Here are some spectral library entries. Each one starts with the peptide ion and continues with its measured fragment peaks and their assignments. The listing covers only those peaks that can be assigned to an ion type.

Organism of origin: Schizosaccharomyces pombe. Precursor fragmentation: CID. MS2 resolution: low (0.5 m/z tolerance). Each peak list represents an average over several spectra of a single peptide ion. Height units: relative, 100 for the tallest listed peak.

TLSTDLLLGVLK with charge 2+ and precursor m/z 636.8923
[187.2,10%] (a(2))
[215.2,12%] (b(2))
[260.2,7%] (y(2))
[359.3,12%] (y(3))
[416.4,29%] (y(4))
[518.4,12%] (b(5))
[529.4,24%] (y(5))
[628.1,86%] (precursor-H2O²⁺)
[744.5,9%] (b(7))
[755.7,14%] (y(7))
[857.5,9%] (b(8))
[870.5,13%] (y(8))
[914.5,7%] (b(9))
[971.5,10%] (y(9))
[1013.6,10%] (b(10))
[1058.6,100%] (y(10))
[1059.6,20%] (y(10) M+1)
[1126.6,6%] (b(11))
Confidence: confident

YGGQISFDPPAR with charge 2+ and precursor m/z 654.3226
[406.3,4%] (b(4))
[422.3,4%] (y(4)-H2O)
[440.3,100%] (y(4))
[441.4,12%] (y(4) M+1)
[491.2,4%] (a(5))
[502.2,7%] (b(5)-NH3)
[503.4,2%] (b(5)-NH3 M+1)
[519.2,10%] (b(5))
[555.4,7%] (y(5))
[556.3,3%] (y(5) M+1)
[589.3,3%] (b(6)-NH3)
[606.4,4%] (b(6))
[702.3,7%] (y(6))
[703.4,3%] (y(6) M+1)
[753.5,6%] (b(7))
[789.4,36%] (y(7))
[790.3,12%] (y(7) M+1)
[850.3,10%] (b(8)-H2O)
[868.4,37%] (b(8))
[869.4,12%] (b(8) M+1)
[902.4,11%] (y(8))
[903.5,4%] (y(8) M+1)
Confidence: confident

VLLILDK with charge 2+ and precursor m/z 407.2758
[185.2,17%] (a(2))
[213.0,19%] (b(2))
[301.2,4%] (y(5)²⁺)
[326.2,4%] (b(3))
[375.2,7%] (y(3))
[376.4,1%] (y(3) M+1)
[488.3,12%] (y(4))
[601.4,100%] (y(5))
[602.4,16%] (y(5) M+1)
[714.5,3%] (y(6))
Confidence: confident

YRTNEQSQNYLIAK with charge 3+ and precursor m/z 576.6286
[218.2,20%] (y(2))
[320.2,18%] (b(2))
[331.3,21%] (y(3))
[396.7,36%] (b(6)²⁺)
[421.3,14%] (b(3))
[431.4,32%] (b(7)-H2O²⁺)
[444.4,34%] (y(4))
[445.5,8%] (y(4) M+1)
[468.8,35%] (y(8)²⁺)
[504.3,20%] (b(8)²⁺)
[535.2,45%] (b(4))
[536.3,16%] (b(4) M+1)
[607.4,54%] (y(5))
[608.4,13%] (y(5) M+1)
[643.0,23%] (b(10)²⁺)
[664.4,58%] (b(5))
[665.5,21%] (b(5) M+1)
[699.5,36%] (b(11)²⁺)
[721.4,100%] (y(6))
[722.5,27%] (y(6) M+1)
[747.1,37%] (b(12)-H2O²⁺)
[756.1,58%] (b(12)²⁺)
[791.5,26%] (b(13)²⁺)
[792.4,67%] (b(6))
[793.4,13%] (b(6) M+1)
[849.5,74%] (y(7))
[879.5,11%] (b(7))
[880.6,7%] (b(7) M+1)
[936.5,70%] (y(8))
[937.5,34%] (y(8) M+1)
Confidence: confident